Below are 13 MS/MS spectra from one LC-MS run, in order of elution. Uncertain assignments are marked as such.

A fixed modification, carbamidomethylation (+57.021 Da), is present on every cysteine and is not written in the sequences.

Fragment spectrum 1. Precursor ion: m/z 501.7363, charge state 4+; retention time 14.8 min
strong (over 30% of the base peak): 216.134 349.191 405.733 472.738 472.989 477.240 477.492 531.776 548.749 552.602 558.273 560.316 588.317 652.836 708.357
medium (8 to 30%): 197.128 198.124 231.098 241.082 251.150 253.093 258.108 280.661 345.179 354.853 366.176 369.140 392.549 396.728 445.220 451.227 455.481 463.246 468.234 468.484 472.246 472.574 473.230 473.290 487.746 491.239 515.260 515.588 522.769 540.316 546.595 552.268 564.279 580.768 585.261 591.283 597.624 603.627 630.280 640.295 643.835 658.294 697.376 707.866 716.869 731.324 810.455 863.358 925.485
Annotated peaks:
658.294  y5+
580.768  y9++
216.134  b2+ +SK
345.179  b3+ +E
731.324  b6+ +EQE
491.239  b8++ +LH
548.749  b9++ +D
564.279  b14+++
473.290  y4-H3PO4+
560.316  y5-H3PO4+
280.661  y5-H3PO4++
697.376  y6-H3PO4+
349.191  y6-H3PO4++
810.455  y7-H3PO4+
405.733  y7-H3PO4++
925.485  y8-H3PO4+
463.246  y8-H3PO4++
531.776  y9-H3PO4++
588.317  y10-H3PO4++
652.836  y11-H3PO4++
716.869  y12-H3PO4++
198.124  b2-H2O+
585.261  b5-NH3+
477.240  precursor-H3PO4++++
251.150  int. LH
253.093  int. HD
258.108  int. EQ
366.176  int. LHD
477.492  precursor-H3PO4++++ isotope
Suggested sequence: SKEEQELHDIHSTRS[Phospho]K (prob. 80%) / SKEEQELHDIHST[Phospho]RSK (prob. 10%) / SKEEQELHDIHS[Phospho]TRSK (prob. 5%)
The site of the modification is ambiguous.

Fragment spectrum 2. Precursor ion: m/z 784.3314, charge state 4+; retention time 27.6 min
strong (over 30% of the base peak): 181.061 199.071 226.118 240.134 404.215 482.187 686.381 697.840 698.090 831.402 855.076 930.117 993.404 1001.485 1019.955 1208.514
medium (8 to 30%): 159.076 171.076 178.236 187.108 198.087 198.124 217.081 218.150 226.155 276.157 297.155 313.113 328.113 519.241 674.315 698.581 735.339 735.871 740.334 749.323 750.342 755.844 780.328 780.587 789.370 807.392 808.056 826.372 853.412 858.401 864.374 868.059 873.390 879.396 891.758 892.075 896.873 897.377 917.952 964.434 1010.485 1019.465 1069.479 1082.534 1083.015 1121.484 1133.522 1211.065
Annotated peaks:
276.157  y2+ +EK
749.323  y6+
864.374  y7+ +D
993.404  y8+ +E
1121.484  y9+ +K
1208.514  y10+ +S
826.372  y14++
1019.465  y17++ +EEK
1133.522  y19++ +EV
198.087  b2-H2O+
199.071  b2-NH3+
313.113  b3-NH3+
Suggested sequence: QSNAS[Phospho]SDVEVEEKETNVSKEDTDQEEK (prob. 55%) / QSNASS[Phospho]DVEVEEKETNVSKEDTDQEEK (prob. 30%)
The site of the modification is ambiguous.

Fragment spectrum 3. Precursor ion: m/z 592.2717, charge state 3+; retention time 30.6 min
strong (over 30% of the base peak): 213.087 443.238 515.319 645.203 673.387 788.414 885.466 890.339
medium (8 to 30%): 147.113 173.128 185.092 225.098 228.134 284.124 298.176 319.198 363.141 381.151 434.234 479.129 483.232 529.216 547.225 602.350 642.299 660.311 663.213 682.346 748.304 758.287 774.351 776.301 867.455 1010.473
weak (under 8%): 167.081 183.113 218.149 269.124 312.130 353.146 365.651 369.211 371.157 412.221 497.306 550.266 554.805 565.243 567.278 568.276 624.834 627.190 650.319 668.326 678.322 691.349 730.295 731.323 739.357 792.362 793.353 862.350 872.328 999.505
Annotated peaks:
147.113  y1+ +K
218.149  y2+ +A
319.198  y3+ +T
515.319  y5+ +PV
602.350  y6+ +S
673.387  y7+ +A
788.414  y8+ +D
885.466  y9+ +P
443.238  y9++
999.505  y10+ +N
225.098  b2+ +SH
312.130  b3+ +S
479.129  b4+ +S[Phospho]
663.213  b6+ +PS
776.301  b7+ +L
890.339  b8+ +N
497.306  y5-H2O+
867.455  y9-H2O+
434.234  y9-H2O++
381.151  b4-H3PO4+
645.203  b6-H2O+
678.322  b7-H3PO4+
758.287  b7-H2O+
792.362  b8-H3PO4+
872.328  b8-H2O+
748.304  a7+
862.350  a8+
167.081  int. PS-H2O
185.092  int. PS
213.087  int. PD
228.134  int. LN
284.124  int. PDA
298.176  int. PSL
369.211  int. PVTA
371.157  int. PDAS
412.221  int. PSLN
567.278  int. PDASPV
Suggested sequence: SHSS[Phospho]PSLNPDASPVTAK (prob. 95%)
Formula: C71H116N21O30P
Theoretical neutral mass: 1773.7935 Da
Residues whose order the peaks leave open: S1-H2, P5-S6, P13-V14

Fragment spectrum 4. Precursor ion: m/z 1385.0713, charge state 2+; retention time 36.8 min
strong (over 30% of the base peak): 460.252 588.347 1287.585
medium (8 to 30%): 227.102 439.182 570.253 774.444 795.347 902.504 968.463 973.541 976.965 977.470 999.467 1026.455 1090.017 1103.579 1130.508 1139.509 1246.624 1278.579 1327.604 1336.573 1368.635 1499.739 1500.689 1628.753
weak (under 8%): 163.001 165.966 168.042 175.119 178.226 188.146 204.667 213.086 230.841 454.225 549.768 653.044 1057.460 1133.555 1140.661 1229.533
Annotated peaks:
175.119  y1+ +R
460.252  y4+ +PST
588.347  y5+ +K
774.444  y7+ +SV
902.504  y8+ +Q
973.541  y9+ +A
1026.455  y19-NH3++
213.086  int. PD
227.102  int. PE
439.182  int. PEPD
Suggested sequence: GYSS[Phospho]PEPDIQDSS[Phospho]GSEAQSVKPSTR (prob. 25%) / GYSS[Phospho]PEPDIQDS[Phospho]SGSEAQSVKPSTR (prob. 15%) / GYS[Phospho]SPEPDIQDSS[Phospho]GSEAQSVKPSTR (prob. 10%) / GY[Phospho]SSPEPDIQDSS[Phospho]GSEAQSVKPSTR (prob. 5%)
The site of the modification is ambiguous.

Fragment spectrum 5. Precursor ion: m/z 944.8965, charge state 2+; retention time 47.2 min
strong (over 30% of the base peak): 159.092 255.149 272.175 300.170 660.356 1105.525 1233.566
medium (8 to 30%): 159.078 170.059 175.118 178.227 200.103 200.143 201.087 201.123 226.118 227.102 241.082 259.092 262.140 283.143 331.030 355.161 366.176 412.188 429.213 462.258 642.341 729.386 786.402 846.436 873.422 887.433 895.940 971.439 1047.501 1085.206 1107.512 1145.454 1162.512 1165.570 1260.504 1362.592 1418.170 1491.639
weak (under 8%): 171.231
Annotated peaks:
262.140  y2+ +DK
462.258  y4+ +SI
660.356  y6+ +PT
1145.454  y11+
1260.504  y12+ +D
300.170  b2+ +WL
429.213  b3+ +E
642.341  y6-H2O+
729.386  y7-H3PO4+
786.402  y8-H3PO4+
873.422  y9-H3PO4+
1047.501  y11-H3PO4+
1162.512  y12-H3PO4+
1233.566  y13-H3PO4+
1362.592  y14-H3PO4+
1491.639  y15-H3PO4+
272.175  a2+
201.087  int. EA
201.123  int. SI
241.082  int. EE-H2O
259.092  int. EE
159.092  immonium W
Suggested sequence: WLEEADSSSGS[Phospho]PTSIDK (prob. 95%)
Formula: C76H118N19O35P
Theoretical neutral mass: 1887.7775 Da
Residues whose order the peaks leave open: W1-L2, E4-A5, S7-S11, P12-T13, S14-I15, D16-K17

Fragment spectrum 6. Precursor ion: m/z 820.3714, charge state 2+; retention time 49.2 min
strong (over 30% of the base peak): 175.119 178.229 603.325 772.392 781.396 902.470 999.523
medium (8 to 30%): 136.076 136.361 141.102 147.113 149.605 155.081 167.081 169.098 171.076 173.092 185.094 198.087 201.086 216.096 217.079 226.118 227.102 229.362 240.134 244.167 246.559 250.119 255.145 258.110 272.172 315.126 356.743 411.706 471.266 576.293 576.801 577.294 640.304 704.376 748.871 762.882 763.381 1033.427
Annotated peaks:
175.119  y1+ +R
272.172  y2+ +P
603.325  y5+ +PSF
704.376  y6+ +T
902.470  y8+ +PT
999.523  y9+ +P
255.145  y2-NH3+
240.134  b3-H2O+
Suggested sequence: LSGDTS[Phospho]PPTTPSFPR (prob. 70%) / LSGDT[Phospho]SPPTTPSFPR (prob. 10%) / LS[Phospho]GDTSPPTTPSFPR (prob. 5%)
The site of the modification is ambiguous.

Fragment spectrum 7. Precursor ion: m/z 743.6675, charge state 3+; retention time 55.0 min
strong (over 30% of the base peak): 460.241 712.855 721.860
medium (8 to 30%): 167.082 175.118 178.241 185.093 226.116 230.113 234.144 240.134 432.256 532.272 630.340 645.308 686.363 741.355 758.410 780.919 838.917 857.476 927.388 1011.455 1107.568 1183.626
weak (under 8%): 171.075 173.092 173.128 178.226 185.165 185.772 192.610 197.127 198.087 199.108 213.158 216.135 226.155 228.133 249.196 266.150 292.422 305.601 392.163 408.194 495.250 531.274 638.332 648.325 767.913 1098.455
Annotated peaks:
234.144  y2+ +SK
460.241  y4+ +PE
531.274  y5+ +A
630.340  y6+ +V
758.410  y7+ +Q
857.476  y8+ +V
1107.568  y10+ +SY
216.135  y2-H2O+
173.092  y3-H2O++
927.388  b9-H3PO4+
Suggested sequence: CAES[Phospho]PTLGEPSYVQVAPESK (prob. 75%) / CAESPT[Phospho]LGEPSYVQVAPESK (prob. 10%)
The site of the modification is ambiguous.

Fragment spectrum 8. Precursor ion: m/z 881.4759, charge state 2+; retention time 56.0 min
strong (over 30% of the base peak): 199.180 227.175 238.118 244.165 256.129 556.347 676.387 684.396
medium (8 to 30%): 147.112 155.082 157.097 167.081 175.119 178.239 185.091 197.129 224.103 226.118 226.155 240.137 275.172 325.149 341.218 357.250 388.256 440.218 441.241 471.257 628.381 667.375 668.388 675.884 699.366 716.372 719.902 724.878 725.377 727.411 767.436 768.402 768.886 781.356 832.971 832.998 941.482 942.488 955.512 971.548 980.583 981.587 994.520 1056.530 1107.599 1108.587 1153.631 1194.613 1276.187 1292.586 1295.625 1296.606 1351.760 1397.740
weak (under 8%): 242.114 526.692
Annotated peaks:
147.112  y1+ +K
244.165  y2+ +P
357.250  y3+ +L
684.396  y6+ +PTE
724.878  y13++
768.402  y14++ +S
227.175  b2+ +LL
226.155  y2-H2O+
667.375  y6-NH3+
675.884  y13-H3PO4++
716.372  y13-NH3++
767.436  b8-NH3+
980.583  b10-H3PO4+
199.180  a2+
224.103  int. SPG-H2O
238.118  int. PGT-H2O
242.114  int. SPG
256.129  int. PGT
471.257  int. PGTSK
981.587  b10-H3PO4+ isotope
Suggested sequence: LLSPGTSKIT[Phospho]PTELPK (prob. 75%) / LLSPGTS[Phospho]KITPTELPK (prob. 10%)
The site of the modification is ambiguous.

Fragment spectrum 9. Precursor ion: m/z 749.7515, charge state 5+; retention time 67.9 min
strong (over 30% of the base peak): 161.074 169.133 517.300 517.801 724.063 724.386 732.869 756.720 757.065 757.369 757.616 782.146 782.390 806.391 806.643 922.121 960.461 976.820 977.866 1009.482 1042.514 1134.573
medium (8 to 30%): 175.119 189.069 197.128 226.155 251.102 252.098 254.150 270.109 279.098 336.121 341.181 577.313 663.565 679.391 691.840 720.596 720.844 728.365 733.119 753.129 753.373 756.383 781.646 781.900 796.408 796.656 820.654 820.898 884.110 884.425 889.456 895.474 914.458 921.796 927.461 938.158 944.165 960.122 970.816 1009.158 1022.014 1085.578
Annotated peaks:
175.119  y1+ +R
679.391  y6+
517.300  y9++ +PTR
756.383  y22+++
921.796  y26+++
960.122  y27+++ +D
1009.158  y28+++ +F
189.069  b2+ +GM
161.074  a2+
517.801  y9++ isotope
756.720  y22+++ isotope
960.461  y27+++ isotope
Suggested sequence: GMYDGPVFDLTTT[Phospho]PKGGT[Phospho]PAGSTRGSPTRPNPPVR (prob. 10%) / GMYDGPVFDLTTT[Phospho]PKGGTPAGSTRGS[Phospho]PTRPNPPVR (prob. 10%) / GMYDGPVFDLTTTPKGGT[Phospho]PAGSTRGS[Phospho]PTRPNPPVR (prob. 5%) / GMYDGPVFDLTTTPKGGTPAGS[Phospho]TRGS[Phospho]PTRPNPPVR (prob. 5%)
The site of the modification is ambiguous.

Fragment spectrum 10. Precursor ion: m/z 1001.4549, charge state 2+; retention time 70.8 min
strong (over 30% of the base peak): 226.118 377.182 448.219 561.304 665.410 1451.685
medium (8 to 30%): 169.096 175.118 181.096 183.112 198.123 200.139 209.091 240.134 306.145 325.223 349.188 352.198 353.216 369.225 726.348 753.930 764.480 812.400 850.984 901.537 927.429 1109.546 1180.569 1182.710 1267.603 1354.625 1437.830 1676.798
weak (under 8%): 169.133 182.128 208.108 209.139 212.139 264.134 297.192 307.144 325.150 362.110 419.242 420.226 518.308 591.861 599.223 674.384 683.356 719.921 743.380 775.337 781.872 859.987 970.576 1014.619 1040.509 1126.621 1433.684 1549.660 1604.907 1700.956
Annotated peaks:
175.118  y1+ +R
419.242  y3+ +LM
683.356  y5+ +YT
812.400  y6+ +E
927.429  y7+ +D
1040.509  y8+ +L
1549.660  y13+
775.337  y13++
1109.546  y9-H3PO4+
1180.569  y10-H3PO4+
1267.603  y11-H3PO4+
1354.625  y12-H3PO4+
1451.685  y13-H3PO4+
726.348  y13-H3PO4++
1676.798  y15-H3PO4+
200.139  a2+
297.192  a3+
Suggested sequence: QVPQPSSAS[Phospho]LDEYTLMR (prob. 95%)
Formula: C82H133N22O32PS
Theoretical neutral mass: 2000.8915 Da
Residues whose order the peaks leave open: Q1-Q4, P5-S9, Y13-T14, L15-M16

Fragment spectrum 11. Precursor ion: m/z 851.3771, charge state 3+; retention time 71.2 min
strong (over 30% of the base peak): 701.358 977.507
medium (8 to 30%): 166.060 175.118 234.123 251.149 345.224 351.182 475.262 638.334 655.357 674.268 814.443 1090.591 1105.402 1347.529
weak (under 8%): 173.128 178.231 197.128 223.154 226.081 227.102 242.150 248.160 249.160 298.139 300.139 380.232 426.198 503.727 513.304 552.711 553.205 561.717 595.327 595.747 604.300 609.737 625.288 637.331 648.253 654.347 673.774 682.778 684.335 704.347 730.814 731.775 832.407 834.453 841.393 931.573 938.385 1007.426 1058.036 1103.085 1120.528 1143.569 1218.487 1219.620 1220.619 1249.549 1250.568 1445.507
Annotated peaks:
175.118  y1+ +R
475.262  y4+ +AQT
604.300  y5+ +E
701.358  y6+ +P
351.182  y6++
814.443  y7+ +I
977.507  y8+ +Y
1090.591  y9+ +I
1219.620  y10+ +E
938.385  b8+
731.775  b12++
684.335  y6-NH3+
226.081  b2-NH3+
561.717  b10-H3PO4++
1445.507  b12-NH3+
682.778  b12-H3PO4++
227.102  int. PE
298.139  int. PEA
426.198  int. PEAQ
1220.619  y10+ isotope
Suggested sequence: QNS[Phospho]ATERADS[Phospho]IEIYIPEAQTR (prob. 70%) / QNSAT[Phospho]ERADS[Phospho]IEIYIPEAQTR (prob. 15%) / QNS[Phospho]AT[Phospho]ERADSIEIYIPEAQTR (prob. 15%)
The site of the modification is ambiguous.

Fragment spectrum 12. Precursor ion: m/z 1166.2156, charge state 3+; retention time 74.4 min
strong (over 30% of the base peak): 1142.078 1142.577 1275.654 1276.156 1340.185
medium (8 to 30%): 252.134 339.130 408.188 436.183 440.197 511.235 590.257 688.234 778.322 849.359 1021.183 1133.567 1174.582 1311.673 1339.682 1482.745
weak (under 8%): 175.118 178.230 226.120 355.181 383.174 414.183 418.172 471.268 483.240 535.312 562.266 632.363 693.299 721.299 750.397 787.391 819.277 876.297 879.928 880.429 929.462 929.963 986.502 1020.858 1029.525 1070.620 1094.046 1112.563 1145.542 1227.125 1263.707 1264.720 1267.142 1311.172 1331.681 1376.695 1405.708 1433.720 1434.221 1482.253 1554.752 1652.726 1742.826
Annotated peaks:
175.118  y1+ +R
1174.582  y12+
787.391  y16++
879.928  y19++ +GGA
929.462  y20++ +V
1029.525  y22++ +SI
1142.078  y25++ +PGA
1227.125  y27++ +GI
1275.654  y28++ +P
1311.172  y29++ +A
1339.682  y30++ +G
1433.720  y32++ +GM
1482.253  y33++ +P
688.234  b7+
819.277  b8+ +M
876.297  b9+ +G
1267.142  y28-NH3++
339.130  b4-H3PO4+
436.183  b5-H3PO4+
590.257  b7-H3PO4+
721.299  b8-H3PO4+
778.322  b9-H3PO4+
849.359  b10-H3PO4+
1133.567  precursor-H3PO4+++
226.120  int. GAP
252.134  int. PPG
383.174  int. PPGM
414.183  int. PGMGA
440.197  int. PPGMG
511.235  int. PPGMGA
880.429  y19++ isotope
929.963  y20++ isotope
1142.577  y25++ isotope
1276.156  y28++ isotope
1340.185  y30++ isotope
1434.221  y32++ isotope
Suggested sequence: [Gln->pyro-Glu]-QSGT[Phospho]PPGMGAPGIPGASIVGGAGGREPSTTSGGGQLNR (prob. 80%) / [Gln->pyro-Glu]-QS[Phospho]GTPPGMGAPGIPGASIVGGAGGREPSTTSGGGQLNR (prob. 10%)
The site of the modification is ambiguous.

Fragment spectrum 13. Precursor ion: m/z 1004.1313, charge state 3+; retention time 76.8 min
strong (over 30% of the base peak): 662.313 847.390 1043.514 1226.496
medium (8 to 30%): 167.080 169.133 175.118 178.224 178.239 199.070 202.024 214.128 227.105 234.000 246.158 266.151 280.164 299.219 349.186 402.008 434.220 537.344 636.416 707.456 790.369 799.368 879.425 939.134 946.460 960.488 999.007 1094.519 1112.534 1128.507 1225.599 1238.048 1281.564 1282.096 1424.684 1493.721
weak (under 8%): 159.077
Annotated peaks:
175.118  y1+ +R
246.158  y2+ +A
434.220  y4+ +GM
662.313  y6+ +PM
790.369  y7+ +Q
847.390  y8+ +G
946.460  y9+ +V
1043.514  y10+ +P
214.128  b2+ +GR
537.344  b5+ +IPI
636.416  b6+ +V
707.456  b7+ +A
1112.534  y11-H3PO4+
1225.599  y12-H3PO4+
299.219  a3+
Suggested sequence: GRIPIVAQNSEEES[Phospho]PLS[Phospho]PVGQPMGMAR (prob. 60%) / GRIPIVAQNS[Phospho]EEESPLS[Phospho]PVGQPMGMAR (prob. 25%)
The site of the modification is ambiguous.

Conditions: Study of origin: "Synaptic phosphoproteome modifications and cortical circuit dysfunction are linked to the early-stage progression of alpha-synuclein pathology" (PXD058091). Organism of origin: Mus musculus. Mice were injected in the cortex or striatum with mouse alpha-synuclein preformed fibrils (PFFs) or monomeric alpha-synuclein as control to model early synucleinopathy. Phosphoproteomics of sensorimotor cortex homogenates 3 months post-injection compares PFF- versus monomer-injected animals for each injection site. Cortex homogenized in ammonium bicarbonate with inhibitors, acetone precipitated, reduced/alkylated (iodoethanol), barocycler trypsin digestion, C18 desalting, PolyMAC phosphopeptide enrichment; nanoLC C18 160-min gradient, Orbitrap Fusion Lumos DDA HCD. Recorded for this sample: strain: C57; material: sensorimotor cortex homogenate; treatment: alpha-synuclein preformed fibrils; time: 3 months post-injection; extract: phosphopeptide enrichment (PolyMAC). The proteins were cleaved with trypsin. Fragmentation: HCD; instrument: Orbitrap Fusion Lumos.